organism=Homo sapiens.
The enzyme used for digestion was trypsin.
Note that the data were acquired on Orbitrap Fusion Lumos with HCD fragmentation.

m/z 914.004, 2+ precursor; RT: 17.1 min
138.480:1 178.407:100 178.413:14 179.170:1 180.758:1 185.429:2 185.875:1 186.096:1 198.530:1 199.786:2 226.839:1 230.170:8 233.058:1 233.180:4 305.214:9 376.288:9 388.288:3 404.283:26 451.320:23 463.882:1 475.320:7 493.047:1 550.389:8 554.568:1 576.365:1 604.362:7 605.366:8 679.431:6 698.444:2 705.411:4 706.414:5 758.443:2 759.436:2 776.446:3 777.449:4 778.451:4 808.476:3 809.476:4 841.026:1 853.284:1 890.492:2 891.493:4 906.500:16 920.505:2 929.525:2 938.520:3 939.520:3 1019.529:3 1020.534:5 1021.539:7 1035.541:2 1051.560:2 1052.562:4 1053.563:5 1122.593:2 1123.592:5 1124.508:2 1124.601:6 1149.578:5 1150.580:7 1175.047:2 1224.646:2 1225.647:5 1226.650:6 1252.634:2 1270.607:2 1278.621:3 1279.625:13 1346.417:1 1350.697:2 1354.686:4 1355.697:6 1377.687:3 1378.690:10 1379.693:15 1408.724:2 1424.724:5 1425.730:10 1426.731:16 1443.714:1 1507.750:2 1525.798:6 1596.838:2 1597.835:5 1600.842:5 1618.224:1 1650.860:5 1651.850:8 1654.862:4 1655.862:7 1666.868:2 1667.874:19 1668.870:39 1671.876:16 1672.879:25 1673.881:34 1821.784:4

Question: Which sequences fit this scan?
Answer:
* (tmtpro)-VAETANEEEVK(tmtpro) (confident)

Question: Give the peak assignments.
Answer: cleaved tag (305.21) | a1 (376.29) | b1 (404.28) | y1 (451.32) | b2 (475.32) | y2 (550.39) | a3 (576.37) | b3 (604.36) | y3 (679.43) | b4 (705.41) | b5-18 (758.44) | b5 (776.45) | y4 (808.48) | b6 (890.49) | b7 (1019.53) | y6 (1051.56) | y7 (1122.59)

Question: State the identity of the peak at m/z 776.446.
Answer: The ion observed at m/z 776.446 is b5. It represents the first 5 residues (VAETA), charge 1+.

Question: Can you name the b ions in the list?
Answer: b1, b2, b3, b4, b5, b6 and b7.

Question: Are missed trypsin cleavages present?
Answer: No missed cleavages.